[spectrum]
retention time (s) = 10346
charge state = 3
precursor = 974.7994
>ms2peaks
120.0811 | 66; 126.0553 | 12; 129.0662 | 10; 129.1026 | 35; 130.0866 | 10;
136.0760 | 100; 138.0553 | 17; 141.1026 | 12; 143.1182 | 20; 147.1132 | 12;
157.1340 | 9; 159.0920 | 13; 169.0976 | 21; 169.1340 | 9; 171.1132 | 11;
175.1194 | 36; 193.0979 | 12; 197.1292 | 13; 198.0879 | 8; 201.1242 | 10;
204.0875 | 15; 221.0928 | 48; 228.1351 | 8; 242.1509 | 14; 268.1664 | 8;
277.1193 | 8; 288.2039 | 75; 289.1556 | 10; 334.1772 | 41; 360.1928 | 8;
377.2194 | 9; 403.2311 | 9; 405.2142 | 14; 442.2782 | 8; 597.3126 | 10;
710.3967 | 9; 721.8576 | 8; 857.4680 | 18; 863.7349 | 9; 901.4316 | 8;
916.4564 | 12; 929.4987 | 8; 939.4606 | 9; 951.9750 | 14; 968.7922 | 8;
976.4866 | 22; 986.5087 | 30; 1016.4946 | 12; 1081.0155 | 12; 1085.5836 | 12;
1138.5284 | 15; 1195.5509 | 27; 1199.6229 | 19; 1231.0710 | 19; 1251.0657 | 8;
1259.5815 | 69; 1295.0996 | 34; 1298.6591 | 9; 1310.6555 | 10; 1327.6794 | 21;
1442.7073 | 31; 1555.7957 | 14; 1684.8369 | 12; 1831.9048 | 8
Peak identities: 175.1194 y1; 288.2039 y2; 403.2311 y3; 597.3126 y4; 710.3967 y5; 857.4680 y6; 986.5087 y7; 1085.5836 y8; 1199.6229 y9; 1327.6794 y10; 1442.7073 y11; 721.8576 y11++; 1555.7957 y12; 1684.8369 y13; 1831.9048 y14; 916.4564 y14++; 951.9750 y15++; 1016.4946 y16++; 1081.0155 y17++; 1138.5284 y18++; 1195.5509 y19++; 1231.0710 y20++; 1259.5815 y21++; 1295.0996 y22++; 863.7349 y22+++; 901.4316 y23+++; 221.0928 b2; 334.1772 b3; 405.2142 b4; 1310.6555 y10-NH3; 1251.0657 y21-NH3++; 193.0979 a2; 377.2194 a4; 968.7922 precursor-H2O+++; 129.0662 internal AG; 143.1182 internal GL-CO; 171.1132 internal GL; 242.1509 internal GLA; 277.1193 internal FE; 120.0811 immonium F; 136.0760 immonium Y
Rank 1: YGLAGANDEEAFEIDQNVEFLH[Carbamidomethyl]DIR
How sure: 0.90
Mods: carbamidomethylation on H22; Mass error: +10.1 ppm; Matched intensity: 77%; Bonds covered: 23 of 24; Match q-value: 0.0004; Measured neutral mass: 2921.376 Da; Stretches of unproven order: Y1-G2

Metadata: Organism: Bombyx mori. Sample conditions: extract: HILIC glycopeptide enrichment, trypsin in-solution digest. For digestion, trypsin was used. Run on Q Exactive HF, fragmented with HCD.